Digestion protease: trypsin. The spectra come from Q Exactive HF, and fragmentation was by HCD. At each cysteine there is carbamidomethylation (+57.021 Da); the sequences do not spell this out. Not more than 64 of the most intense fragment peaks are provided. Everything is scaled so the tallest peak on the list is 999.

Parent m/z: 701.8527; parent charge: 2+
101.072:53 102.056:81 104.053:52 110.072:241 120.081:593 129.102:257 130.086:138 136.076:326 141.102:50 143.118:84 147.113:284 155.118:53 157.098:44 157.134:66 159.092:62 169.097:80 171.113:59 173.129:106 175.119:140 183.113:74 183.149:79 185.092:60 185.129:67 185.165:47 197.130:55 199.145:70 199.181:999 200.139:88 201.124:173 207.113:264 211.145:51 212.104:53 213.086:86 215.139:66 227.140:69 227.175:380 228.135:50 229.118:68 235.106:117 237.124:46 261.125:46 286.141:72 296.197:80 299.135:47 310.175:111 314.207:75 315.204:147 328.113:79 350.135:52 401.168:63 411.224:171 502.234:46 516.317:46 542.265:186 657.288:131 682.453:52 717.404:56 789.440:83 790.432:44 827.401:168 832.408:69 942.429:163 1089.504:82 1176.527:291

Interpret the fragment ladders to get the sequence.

For precursor m/z 701.8527 and charge 2+: neutral mass 1401.691 Da.

With water plus a proton (19.018) as the starting point, the y ladder from the C-terminus reads:
y1 147.113: +128.095 = K
y2 310.175: +163.062 = Y
y3 411.224: +101.049 = T
y4 542.265: +131.041 = M
y5 657.288: +115.023 = D
y7 827.401: +170.113 = a gap that may be A + V, or G + L/I (this step gives no order)
y8 942.429: +115.028 = D
y9 1089.504: +147.075 = F
y10 1176.527: +87.023 = S
End of the y ladder to MH+: 226.17 = perhaps L/I + L/I

b series | from N-terminus | start H+ (1.007):
b2 227.175: +226.168 = perhaps L/I + L/I
b3 314.207: +87.032 = S

Putting the steps together: <gap 226.168>SFD<gap 170.113>DMTYK. This is not a full sequence.

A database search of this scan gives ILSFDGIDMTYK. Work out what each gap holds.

226.168 Da is IL, whose residues add up to 226.168.
170.113 Da is GI, whose residues add up to 170.106.
The whole peptide comes to 1401.685 Da, against 1401.691 measured.

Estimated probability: 99%
Fragment matches:
- Imm-M, 104.053
- Imm-F, 120.081
- y(1)-H2O, 129.102
- y(1)-NH3, 130.086
- Imm-Y, 136.076
- internal-GI-CO, 143.118
- y(1), 147.113
- internal-GI, 171.113
- internal-LS-CO, 173.129
- internal-LS-H2O, 183.113
- a(2), 199.181
- internal-LS, 201.124
- internal-SF-CO, 207.113
- b(2), 227.175
- internal-ID, 229.118
- internal-SF, 235.106
- internal-DGI, 286.141
- b(3)-H2O, 296.197
- y(2), 310.175
- b(3), 314.207
- internal-SFD, 350.135
- internal-DGID, 401.168
- y(3), 411.224
- y(4), 542.265
- y(5), 657.288
- y(7), 827.401
- y(8), 942.429
- y(9), 1089.504
- y(10), 1176.527